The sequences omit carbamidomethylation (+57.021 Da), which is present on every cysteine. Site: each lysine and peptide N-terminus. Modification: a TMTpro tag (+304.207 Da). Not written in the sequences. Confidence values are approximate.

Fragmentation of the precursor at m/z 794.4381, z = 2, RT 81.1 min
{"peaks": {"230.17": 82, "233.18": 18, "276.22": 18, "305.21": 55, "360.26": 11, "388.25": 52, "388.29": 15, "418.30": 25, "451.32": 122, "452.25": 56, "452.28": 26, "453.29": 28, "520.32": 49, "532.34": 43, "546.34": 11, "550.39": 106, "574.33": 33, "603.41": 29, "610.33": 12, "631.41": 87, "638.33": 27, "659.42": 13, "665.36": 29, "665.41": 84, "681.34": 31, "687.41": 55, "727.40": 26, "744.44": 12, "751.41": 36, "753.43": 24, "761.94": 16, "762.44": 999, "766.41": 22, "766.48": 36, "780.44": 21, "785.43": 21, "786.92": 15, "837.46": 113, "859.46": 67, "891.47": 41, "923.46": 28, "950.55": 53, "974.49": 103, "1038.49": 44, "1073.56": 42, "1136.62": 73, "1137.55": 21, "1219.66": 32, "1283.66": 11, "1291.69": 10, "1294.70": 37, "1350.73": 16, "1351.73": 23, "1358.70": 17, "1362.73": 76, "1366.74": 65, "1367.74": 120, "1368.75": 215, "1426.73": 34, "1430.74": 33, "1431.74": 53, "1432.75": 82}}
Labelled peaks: whole tag 305.21; y1 451.32; b1 452.25; y2 550.39; b2-CH4SO 574.33; a2 610.33; b2 638.33; y3 665.41; b3-CH4SO 687.41; b4-CH4SO 744.44; b3 751.41; p-CH4SO++ 762.44; y4 780.44; p-H2O++ 785.43; y5 837.46; b5-CH4SO 859.46; b5 923.46; y6 950.55; b6-CH4SO 974.49; b6 1038.49; b7-CH4SO 1073.56; y7 1136.62; b7 1137.55
Sequence: M(+15.99)WLGDDVK [0.99]
Modified residues: oxidation on M1 | Elemental formula: C59[13C]14H116N12[15N]4O20S | Error: -0.4 ppm | Cleavages seen: 7 of 7 | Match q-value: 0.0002 | Taxon: Homo sapiens

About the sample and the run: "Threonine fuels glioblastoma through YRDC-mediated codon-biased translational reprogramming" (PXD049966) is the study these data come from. The sample was obtained from Homo sapiens. Experimental condition: strain: GSC456; material: glioblastoma stem cells; health: glioblastoma; fraction: 04. The digesting enzyme was trypsin. Data were collected with HCD fragmentation on Orbitrap Fusion Lumos.